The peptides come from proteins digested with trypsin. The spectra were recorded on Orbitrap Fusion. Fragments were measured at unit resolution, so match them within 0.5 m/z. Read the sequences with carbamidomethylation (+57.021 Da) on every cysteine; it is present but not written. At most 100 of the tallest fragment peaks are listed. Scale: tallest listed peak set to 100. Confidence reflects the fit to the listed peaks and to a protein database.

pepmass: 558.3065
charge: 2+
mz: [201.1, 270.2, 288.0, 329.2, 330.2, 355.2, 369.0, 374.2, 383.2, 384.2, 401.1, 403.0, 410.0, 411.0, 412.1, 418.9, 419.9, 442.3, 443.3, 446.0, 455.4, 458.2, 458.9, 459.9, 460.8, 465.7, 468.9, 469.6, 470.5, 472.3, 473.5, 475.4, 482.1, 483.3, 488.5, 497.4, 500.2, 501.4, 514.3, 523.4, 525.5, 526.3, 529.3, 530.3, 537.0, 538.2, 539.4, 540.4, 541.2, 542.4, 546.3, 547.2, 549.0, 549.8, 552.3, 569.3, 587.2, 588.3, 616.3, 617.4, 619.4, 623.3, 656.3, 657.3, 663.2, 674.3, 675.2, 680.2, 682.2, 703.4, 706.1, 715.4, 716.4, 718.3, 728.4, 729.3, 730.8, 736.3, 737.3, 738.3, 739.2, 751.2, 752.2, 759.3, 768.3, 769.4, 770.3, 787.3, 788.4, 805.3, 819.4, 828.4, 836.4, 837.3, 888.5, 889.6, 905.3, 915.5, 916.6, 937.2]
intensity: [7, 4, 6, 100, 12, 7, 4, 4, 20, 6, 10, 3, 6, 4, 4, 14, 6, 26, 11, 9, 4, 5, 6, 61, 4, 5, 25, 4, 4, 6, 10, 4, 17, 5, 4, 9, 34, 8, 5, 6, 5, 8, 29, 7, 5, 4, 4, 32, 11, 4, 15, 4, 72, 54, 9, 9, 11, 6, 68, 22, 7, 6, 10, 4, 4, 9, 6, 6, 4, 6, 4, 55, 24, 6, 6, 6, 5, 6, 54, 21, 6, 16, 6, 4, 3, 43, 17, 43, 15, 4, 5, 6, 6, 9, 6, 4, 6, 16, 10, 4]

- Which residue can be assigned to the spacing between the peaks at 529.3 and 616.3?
  The two peaks differ by 87.0; this matches serine (S), residue mass 87.0.

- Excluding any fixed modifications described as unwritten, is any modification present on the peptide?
  No modification to report.

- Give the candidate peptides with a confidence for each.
  AESIVSSIPGR (0.99)

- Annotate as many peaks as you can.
  - 201.1: b2
- 270.2: b3-18
- 288.0: b3
- 329.2: y3
- 383.2: b4-18
- 401.1: b4
- 442.3: y4
- 472.3: a5
- 482.1: b5-18
- 483.3: b5-18 M+1
- 500.2: b5
- 501.4: b5 M+1
- 529.3: y5
- 530.3: y5 M+1
- 549.0: p-18^2+
- 569.3: b6-18
- 587.2: b6
- 616.3: y6
- 617.4: y6 M+1
- 656.3: b7-18
- 657.3: b7-18 M+1
- 674.3: b7
- 715.4: y7
- 716.4: y7 M+1
- 769.4: b8-18
- 770.3: b8-18 M+1
- 787.3: b8
- 788.4: b8 M+1
- 828.4: y8
- 915.5: y9
- 916.6: y9 M+1

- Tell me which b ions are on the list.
  b2, b3, b4, b5, b6, b7 and b8.